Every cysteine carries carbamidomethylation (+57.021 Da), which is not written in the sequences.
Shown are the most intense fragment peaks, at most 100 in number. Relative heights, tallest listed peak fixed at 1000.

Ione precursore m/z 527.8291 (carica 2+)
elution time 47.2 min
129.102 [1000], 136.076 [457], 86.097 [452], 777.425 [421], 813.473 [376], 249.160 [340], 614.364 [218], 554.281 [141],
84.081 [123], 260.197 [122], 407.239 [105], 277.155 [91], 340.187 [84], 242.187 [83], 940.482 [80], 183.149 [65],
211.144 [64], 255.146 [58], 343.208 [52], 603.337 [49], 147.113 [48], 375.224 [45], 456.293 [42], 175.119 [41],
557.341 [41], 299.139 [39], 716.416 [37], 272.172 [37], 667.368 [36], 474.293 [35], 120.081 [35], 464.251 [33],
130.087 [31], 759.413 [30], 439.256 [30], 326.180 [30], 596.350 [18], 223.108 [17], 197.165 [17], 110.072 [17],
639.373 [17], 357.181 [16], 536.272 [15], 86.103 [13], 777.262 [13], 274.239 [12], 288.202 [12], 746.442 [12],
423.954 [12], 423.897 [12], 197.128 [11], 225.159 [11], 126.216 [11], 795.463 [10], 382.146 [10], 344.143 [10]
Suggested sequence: LKPLEVDLK
P(correct): 99%
Competing matches: none
PTMs: none; Calculated monoisotopic mass: 1053.6434 Da; Error: +0.2 ppm; Share of listed intensity explained: 54%; Bond coverage: 7 of 8; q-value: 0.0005; Protein match: Transmembrane emp24 domain-containing protein bai (bai, Q8SXY6); Residues whose order the peaks leave open: L1-K2
Fragment ions: y1-H2O+ at 129.102, Imm-L/I at 86.097, y7+ at 813.473, internal PLEVD at 554.281, Imm-K-NH3 at 84.081, y2+ at 260.197, y7++ at 407.239, internal PLE at 340.187, b2+ at 242.187, y5+ at 603.337, y1+ at 147.113, y3+ at 375.224, y6+ at 716.416, internal PLEVDL at 667.368, y4+ at 474.293, y1-NH3+ at 130.087, internal PLEV at 439.256, b2-NH3+ at 225.159, b7+ at 795.463, internal EVD at 344.143

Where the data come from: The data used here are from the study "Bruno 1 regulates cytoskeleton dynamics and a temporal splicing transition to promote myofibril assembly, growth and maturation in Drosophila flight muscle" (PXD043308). This sample is of Drosophila melanogaster origin. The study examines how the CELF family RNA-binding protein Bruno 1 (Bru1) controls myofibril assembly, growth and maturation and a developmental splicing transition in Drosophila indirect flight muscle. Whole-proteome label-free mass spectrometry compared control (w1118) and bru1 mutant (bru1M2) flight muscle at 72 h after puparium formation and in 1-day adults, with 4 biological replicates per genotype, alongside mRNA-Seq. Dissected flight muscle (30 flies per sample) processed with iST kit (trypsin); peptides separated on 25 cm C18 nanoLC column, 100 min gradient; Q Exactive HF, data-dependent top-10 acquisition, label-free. The sample: material: flight muscle. Digestion: trypsin. MS2 spectra: HCD, acquired on Q Exactive HF.